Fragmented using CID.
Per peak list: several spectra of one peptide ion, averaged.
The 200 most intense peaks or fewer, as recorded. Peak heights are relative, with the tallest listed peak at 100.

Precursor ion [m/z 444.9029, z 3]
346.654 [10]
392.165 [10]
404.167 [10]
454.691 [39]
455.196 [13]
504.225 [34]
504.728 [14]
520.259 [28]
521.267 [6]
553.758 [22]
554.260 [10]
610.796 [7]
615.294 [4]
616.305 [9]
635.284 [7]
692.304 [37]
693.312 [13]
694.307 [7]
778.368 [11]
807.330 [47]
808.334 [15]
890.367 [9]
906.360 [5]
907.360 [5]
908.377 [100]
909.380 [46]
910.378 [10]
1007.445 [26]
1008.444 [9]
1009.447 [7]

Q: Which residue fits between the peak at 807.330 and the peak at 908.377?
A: The spacing comes out at 101.047. That corresponds to threonine (T), residue mass 101.048.

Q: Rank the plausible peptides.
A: LLVVTDGDKGC(cam)R
How sure: 0.99

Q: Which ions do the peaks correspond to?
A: y(6) 2+ 346.654 | y(3) 392.165 | y(7) 2+ 404.167 | y(8) 2+ 454.691 | y(8) 2+ isotope 455.196 | y(9) 2+ 504.225 | y(9) 2+ isotope 504.728 | y(4) 520.259 | y(4) isotope 521.267 | y(10) 2+ 553.758 | y(10) 2+ isotope 554.260 | y(5) 635.284 | y(6) 692.304 | y(6) isotope 693.312 | y(6) 2nd isotope 694.307 | y(7) 807.330 | y(7) isotope 808.334 | y(8)-H2O 890.367 | y(8) 908.377 | y(8) isotope 909.380 | y(8) 2nd isotope 910.378 | y(9) 1007.445 | y(9) isotope 1008.444 | y(9) 2nd isotope 1009.447

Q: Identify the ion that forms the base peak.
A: The identity of the m/z 908.377 peak is y(8): the last 8 residues (TDGDKGCR), charge 1+.

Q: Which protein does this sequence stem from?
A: Fructokinase-2 (FRK2, Q6XZ78), residues 238 to 249.